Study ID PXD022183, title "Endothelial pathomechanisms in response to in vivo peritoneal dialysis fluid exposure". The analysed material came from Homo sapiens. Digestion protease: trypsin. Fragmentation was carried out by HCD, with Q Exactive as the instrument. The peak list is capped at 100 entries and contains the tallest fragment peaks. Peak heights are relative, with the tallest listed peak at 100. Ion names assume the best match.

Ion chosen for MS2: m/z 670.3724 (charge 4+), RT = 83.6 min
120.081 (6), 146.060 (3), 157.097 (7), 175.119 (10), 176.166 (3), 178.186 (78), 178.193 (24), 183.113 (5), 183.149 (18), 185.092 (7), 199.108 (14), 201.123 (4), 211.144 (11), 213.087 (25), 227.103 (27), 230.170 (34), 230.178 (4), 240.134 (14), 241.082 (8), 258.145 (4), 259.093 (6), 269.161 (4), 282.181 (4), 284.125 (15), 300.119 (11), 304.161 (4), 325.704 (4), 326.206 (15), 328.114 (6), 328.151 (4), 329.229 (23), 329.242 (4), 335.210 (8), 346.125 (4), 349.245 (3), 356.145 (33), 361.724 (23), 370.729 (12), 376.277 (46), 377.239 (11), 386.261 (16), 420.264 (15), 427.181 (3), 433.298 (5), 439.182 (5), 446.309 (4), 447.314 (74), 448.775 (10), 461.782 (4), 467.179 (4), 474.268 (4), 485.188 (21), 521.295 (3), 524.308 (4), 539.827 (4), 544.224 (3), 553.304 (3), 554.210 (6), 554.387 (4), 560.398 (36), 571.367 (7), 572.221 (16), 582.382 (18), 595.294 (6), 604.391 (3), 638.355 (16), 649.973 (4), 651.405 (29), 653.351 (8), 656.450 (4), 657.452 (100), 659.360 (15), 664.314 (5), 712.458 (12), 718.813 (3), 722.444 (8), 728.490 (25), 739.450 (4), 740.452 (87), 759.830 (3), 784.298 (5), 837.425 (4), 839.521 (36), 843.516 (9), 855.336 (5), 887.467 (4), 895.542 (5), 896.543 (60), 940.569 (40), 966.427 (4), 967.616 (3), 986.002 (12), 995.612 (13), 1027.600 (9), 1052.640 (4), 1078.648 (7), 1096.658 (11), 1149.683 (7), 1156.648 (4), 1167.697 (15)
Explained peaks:
m/z 157.10: internal VG
m/z 183.11: internal VT-H2O
m/z 183.15: internal PL-CO
m/z 185.09: internal SP
m/z 199.11: internal PE-CO
m/z 201.12: internal VT
m/z 211.14: internal PL
m/z 213.09: internal PD
m/z 227.10: internal PE
m/z 230.17: intact tag
m/z 240.13: internal VSA-H2O
m/z 241.08: internal EE-H2O
m/z 258.15: internal VSA
m/z 259.09: internal EE
m/z 282.18: internal APL
m/z 284.13: internal PDA
m/z 300.12: internal SPD
m/z 328.11: internal EES-H2O
m/z 329.23: y4^2+
m/z 329.24: b1
m/z 346.13: internal EES
m/z 356.15: internal PEE
m/z 376.28: y1
m/z 386.26: b2
m/z 427.18: internal APEE
m/z 447.31: y2
m/z 461.78: y7-H2O^2+
m/z 485.19: internal PEEE
m/z 554.39: a4
m/z 560.40: y3
m/z 572.22: internal PEEES
m/z 582.38: b4
m/z 651.41: b5-H2O
m/z 657.45: y4
m/z 712.46: a6
m/z 722.44: b6-H2O
m/z 728.49: y5
m/z 740.45: b6
m/z 839.52: b7
m/z 843.52: y6
m/z 896.54: b8
m/z 940.57: y7
m/z 967.62: a9
m/z 995.61: b9
m/z 1027.60: y8
m/z 1078.65: b10-H2O
m/z 1096.66: b10
m/z 1149.68: b11-H2O
m/z 1156.65: y9
m/z 1167.70: b11
First choice: [+229.1629]-VGPVSAVGVTAPEEESPDAPLAK[+229.1629] 99%
Mass error: +0.9 ppm
Protein match: Tenascin-X (TNXB, P22105)
Protein positions: 2172-2194
Organism: Homo sapiens
Residues the ladder does not order: P3-V4, S5-A6, P12-E14